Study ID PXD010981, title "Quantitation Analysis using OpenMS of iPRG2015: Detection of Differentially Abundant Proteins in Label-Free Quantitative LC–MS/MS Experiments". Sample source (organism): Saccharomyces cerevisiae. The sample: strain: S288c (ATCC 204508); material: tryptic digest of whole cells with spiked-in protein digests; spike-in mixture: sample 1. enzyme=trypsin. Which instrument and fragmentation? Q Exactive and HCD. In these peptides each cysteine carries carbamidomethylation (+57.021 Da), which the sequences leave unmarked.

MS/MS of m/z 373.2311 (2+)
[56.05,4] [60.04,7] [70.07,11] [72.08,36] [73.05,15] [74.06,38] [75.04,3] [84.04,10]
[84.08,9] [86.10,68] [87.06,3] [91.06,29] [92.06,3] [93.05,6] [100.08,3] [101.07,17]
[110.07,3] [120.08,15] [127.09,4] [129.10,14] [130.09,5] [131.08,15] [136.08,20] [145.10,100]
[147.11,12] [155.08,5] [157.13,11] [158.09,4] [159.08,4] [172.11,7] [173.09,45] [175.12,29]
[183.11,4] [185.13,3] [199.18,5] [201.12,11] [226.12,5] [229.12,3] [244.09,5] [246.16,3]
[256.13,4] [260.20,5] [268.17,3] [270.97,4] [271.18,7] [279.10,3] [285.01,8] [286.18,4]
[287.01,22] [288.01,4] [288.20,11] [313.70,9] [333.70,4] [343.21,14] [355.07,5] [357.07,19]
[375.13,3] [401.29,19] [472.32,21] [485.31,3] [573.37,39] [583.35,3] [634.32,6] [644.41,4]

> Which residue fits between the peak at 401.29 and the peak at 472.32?
The interval measures 71.03 and matches alanine (A), residue mass 71.04.

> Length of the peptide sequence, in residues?
7 amino acid residues.

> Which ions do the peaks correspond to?
| m/z | ion |
|---|---|
| 175.12 | y1+ |
| 288.20 | y2+ |
| 401.29 | y3+ |
| 472.32 | y4+ |
| 573.37 | y5+ |
| 644.41 | y6+ |
| 173.09 | b2+ |
| 158.09 | y1-NH3+ |
| 271.18 | y2-NH3+ |
| 313.70 | y6-H2O++ |
| 155.08 | b2-H2O+ |
| 256.13 | b3-H2O+ |
| 74.06 | a1+ |
| 145.10 | a2+ |
| 157.13 | int. AI-CO |
| 185.13 | int. AI |
| 268.17 | int. TAI-H2O |
| 286.18 | int. TAI |
| 86.10 | immonium L/I |

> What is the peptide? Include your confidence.
TATAILR
How sure: 99%